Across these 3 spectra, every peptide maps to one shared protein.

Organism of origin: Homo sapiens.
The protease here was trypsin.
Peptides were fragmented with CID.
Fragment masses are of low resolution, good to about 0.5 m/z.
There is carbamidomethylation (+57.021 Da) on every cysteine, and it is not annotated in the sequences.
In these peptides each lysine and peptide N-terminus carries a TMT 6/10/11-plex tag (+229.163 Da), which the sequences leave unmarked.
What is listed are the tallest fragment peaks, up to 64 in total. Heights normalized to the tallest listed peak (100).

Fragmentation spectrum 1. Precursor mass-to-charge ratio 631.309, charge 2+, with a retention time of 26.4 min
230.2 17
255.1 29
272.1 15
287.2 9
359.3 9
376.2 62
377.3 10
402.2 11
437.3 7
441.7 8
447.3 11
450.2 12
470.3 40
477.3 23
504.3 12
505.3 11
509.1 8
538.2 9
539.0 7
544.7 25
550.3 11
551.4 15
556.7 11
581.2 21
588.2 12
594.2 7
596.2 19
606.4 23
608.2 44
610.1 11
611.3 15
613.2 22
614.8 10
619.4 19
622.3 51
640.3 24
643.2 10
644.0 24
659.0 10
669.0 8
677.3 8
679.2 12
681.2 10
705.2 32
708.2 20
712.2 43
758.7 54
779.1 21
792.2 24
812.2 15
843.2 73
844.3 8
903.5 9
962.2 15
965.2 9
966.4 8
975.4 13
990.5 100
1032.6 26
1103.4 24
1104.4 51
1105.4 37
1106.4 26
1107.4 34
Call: GYMMMFPR (very high, 99%)
Fragment ions: 990.5 -> b6+ | 843.2 -> b5+ | 622.3 -> prec-H2O++ | 712.2 -> b4+ | 255.1 -> y2-NH3+ | 581.2 -> b3+ | 812.2 -> y6+ | 272.1 -> y2+ | 975.4 -> y7+ | 450.2 -> b2+ | 402.2 -> y3-NH3+ | 550.3 -> y4+ | 681.2 -> y5+ | 287.2 -> b1+ | 844.3 -> b5+ 13C

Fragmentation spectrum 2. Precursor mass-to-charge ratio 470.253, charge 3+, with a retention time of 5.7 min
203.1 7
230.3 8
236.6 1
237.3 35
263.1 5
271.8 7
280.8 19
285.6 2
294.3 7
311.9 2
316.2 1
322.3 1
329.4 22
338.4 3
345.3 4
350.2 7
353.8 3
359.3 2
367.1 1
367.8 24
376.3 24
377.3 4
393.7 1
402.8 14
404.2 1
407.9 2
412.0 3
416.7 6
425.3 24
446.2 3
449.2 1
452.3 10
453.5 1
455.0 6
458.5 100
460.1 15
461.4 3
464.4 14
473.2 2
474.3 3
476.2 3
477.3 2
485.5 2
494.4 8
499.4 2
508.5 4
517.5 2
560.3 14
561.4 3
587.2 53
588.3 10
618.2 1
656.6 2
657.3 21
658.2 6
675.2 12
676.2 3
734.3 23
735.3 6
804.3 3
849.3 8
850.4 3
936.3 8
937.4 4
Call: DNQFDSPK (very high, 99%)
Fragment ions: 587.2 -> b3+ | 237.3 -> y2++ | 376.3 -> y1+ | 425.3 -> b5++ | 367.8 -> b4++ | 734.3 -> b4+ | 657.3 -> y4-H2O+ | 280.8 -> y3++ | 460.1 -> b6-H2O++ or b6-NH3++ | 402.8 -> y5-H2O++ | 560.3 -> y3+ | 464.4 -> prec-H2O+++ | 675.2 -> y4+ | 588.3 -> b3+ 13C | 936.3 -> b6+ | 849.3 -> b5+ | 735.3 -> b4+ 13C | 377.3 -> y1+ 13C | 937.4 -> b6+ 13C | 804.3 -> y5-H2O+ | 850.4 -> b5+ 13C | 676.2 -> y4+ 13C | 561.4 -> y3+ 13C

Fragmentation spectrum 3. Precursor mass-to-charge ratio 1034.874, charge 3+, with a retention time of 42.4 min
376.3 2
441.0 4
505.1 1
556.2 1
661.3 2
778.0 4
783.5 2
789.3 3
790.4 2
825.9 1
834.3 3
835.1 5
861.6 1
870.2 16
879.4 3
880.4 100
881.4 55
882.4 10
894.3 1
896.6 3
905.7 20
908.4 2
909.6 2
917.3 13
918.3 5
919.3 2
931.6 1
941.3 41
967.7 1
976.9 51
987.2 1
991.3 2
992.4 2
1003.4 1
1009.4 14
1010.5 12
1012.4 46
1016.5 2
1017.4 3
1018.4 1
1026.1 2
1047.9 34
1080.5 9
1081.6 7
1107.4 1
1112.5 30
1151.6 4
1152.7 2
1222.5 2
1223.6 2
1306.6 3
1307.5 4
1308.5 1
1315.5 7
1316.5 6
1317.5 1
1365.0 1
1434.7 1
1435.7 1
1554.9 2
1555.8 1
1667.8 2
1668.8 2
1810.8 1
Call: CGTLGAQPDGEPAALAAAAAAEPPFYK (very high, 99%)
Fragment ions: 880.4 -> y5+ | 881.4 -> y5+ 13C | 976.9 -> b19++ | 1012.4 -> b20++ | 941.3 -> b18++ | 1047.9 -> b21++ | 1112.5 -> b9-NH3+ or b22++ | 905.7 -> b17++ | 870.2 -> b16++ | 1009.4 -> y6+ | 917.3 -> b7+ | 1010.5 -> y6+ 13C | 1080.5 -> y7+ | 1081.6 -> y7+ 13C | 1315.5 -> b11+ | 1316.5 -> b11+ 13C | 918.3 -> b7+ 13C | 778.0 -> b14++ | 834.3 -> b15++ | 789.3 -> b6+ | 783.5 -> y4+ | 790.4 -> b6+ 13C

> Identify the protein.
Insulin receptor substrate 4 (IRS4, O14654).

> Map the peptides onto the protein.
CGTLGAQPDGEPAALAAAAAAEPPFYK (206-232), GYMMMFPR (742-749), DNQFDSPK (1247-1254).

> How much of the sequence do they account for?
3% of the protein: 43 of 1257 residues.